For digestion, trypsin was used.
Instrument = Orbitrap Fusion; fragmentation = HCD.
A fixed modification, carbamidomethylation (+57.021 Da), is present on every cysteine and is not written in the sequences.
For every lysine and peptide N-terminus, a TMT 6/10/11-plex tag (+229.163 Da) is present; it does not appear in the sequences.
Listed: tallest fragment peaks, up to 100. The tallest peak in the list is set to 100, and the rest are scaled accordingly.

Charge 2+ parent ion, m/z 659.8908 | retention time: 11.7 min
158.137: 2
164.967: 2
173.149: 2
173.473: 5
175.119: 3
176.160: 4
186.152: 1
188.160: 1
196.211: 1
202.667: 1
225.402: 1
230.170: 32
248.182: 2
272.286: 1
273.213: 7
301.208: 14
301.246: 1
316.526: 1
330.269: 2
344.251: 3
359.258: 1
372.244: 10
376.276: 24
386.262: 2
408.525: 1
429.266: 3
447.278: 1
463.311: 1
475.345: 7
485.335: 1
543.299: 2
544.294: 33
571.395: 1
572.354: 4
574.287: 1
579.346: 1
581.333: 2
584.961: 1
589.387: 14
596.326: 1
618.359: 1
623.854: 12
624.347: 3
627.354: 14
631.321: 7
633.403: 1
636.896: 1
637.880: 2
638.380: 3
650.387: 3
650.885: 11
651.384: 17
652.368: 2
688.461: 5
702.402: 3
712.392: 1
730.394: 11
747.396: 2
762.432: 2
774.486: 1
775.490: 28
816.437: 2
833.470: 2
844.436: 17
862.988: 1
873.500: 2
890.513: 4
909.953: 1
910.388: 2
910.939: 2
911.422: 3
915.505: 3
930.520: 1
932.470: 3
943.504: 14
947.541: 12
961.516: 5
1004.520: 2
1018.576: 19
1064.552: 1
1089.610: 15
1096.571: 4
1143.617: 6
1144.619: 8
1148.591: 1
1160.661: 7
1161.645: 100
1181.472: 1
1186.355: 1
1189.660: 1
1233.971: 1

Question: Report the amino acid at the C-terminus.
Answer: Lysine, symbol K.

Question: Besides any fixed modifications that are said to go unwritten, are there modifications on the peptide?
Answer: Negative.

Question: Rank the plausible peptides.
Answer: AAGDSVNVK (confidence 99%)

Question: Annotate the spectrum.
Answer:
  230.170 tag ion
  273.213 a1
  301.208 b1
  344.251 a2
  372.244 b2
  376.276 y1
  429.266 b3
  475.345 y2
  544.294 b4
  572.354 y3-NH3
  589.387 y3
  631.321 b5
  650.885 p-H2O 2+
  651.384 p-NH3 2+
  688.461 y4
  702.402 a6
  712.392 b6-H2O
  730.394 b6
  775.490 y5
  816.437 a7
  844.436 b7
  890.513 y6
  915.505 a8
  930.520 y7-NH3
  943.504 b8
  947.541 y7
  1018.576 y8